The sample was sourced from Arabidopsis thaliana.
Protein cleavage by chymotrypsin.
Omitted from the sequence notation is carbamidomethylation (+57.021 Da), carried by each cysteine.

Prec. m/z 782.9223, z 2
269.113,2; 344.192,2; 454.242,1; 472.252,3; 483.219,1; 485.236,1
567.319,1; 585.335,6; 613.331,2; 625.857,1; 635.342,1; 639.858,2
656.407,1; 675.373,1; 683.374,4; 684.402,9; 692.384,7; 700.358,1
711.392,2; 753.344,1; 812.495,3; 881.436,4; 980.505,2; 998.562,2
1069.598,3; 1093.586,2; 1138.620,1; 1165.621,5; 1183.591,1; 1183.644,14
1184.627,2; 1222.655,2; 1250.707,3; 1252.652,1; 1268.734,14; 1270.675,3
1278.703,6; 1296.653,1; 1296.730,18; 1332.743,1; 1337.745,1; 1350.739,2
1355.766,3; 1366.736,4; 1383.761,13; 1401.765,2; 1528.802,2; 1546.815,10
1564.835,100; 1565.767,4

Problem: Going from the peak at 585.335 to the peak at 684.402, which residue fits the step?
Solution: Spacing 99.067 -> valine (V), residue mass 99.068.

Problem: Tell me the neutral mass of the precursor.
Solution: The m/z less the proton mass (1.00728), all multiplied by 2, is 1563.830 Da.

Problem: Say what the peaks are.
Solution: 269.113 y2; 753.344 y7; 881.436 y8; 980.505 y9; 1093.586 y10; 675.373 y12^2+; 344.192 b4; 472.252 b5; 585.335 b6; 684.402 b7; 812.495 b8; 998.562 b10; 1069.598 b11; 1183.644 b12; 1296.730 b13; 1383.761 b14; 692.384 b14^2+; 454.242 b5-H2O; 567.319 b6-H2O; 1165.621 b12-H2O; 639.858 b13-H2O^2+; 1366.736 b14-NH3; 683.374 b14-H2O^2+; 656.407 a7; 1268.734 a13; 1355.766 a14; 1564.835 precursor

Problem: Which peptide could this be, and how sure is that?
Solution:
  GSAKQLVKGEANISY [99%]

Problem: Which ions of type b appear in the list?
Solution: b4, b5, b6, b7, b8, b10, b11, b12, b13 and b14.

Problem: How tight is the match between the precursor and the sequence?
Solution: The m/z calculates to 782.9201, so the error is +2.8 ppm.